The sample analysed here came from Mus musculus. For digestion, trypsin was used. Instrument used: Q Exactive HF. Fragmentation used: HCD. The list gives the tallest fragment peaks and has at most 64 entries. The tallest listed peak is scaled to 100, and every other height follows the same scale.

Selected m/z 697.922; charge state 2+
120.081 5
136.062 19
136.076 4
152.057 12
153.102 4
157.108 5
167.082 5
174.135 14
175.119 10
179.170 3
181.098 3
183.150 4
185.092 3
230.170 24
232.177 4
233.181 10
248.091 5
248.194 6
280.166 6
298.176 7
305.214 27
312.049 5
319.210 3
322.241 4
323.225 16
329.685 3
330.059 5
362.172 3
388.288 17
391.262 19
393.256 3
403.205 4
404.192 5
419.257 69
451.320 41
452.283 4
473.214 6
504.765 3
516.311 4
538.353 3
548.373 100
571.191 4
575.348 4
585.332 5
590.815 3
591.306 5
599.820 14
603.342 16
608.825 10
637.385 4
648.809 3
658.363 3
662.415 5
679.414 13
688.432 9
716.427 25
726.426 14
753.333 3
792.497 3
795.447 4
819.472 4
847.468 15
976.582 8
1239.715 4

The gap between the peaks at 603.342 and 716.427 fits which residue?
The match is leucine or isoleucine (L/I): gap 113.085, residue mass 113.084.

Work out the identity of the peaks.
451.320: y1, 548.373: y2, 679.414: y3, 792.497: y4, 976.582: y6, 419.257: b1, 516.311: b2, 603.342: b3, 716.427: b4, 847.468: b5, 585.332: b3-18, 391.262: a1, 575.348: a3, 688.432: a4, 819.472: a5, 167.082: internal PS-18, 185.092: internal PS, 280.166: internal PSL-18, 298.176: internal PSL, 305.214: intact tag

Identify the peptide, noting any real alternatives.
[TMTpro]-NPSLMPK[TMTpro] 99%

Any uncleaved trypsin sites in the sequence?
No missed sites.

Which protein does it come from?
FACT complex subunit SPT16 (Supt16h, Q920B9), residues 514 to 520; it is shared, with other genes numbering 1.

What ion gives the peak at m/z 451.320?
mz=451.320; ion=y1; description=the last residue (K), charge 1+

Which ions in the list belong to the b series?
b1, b2, b3, b4 and b5.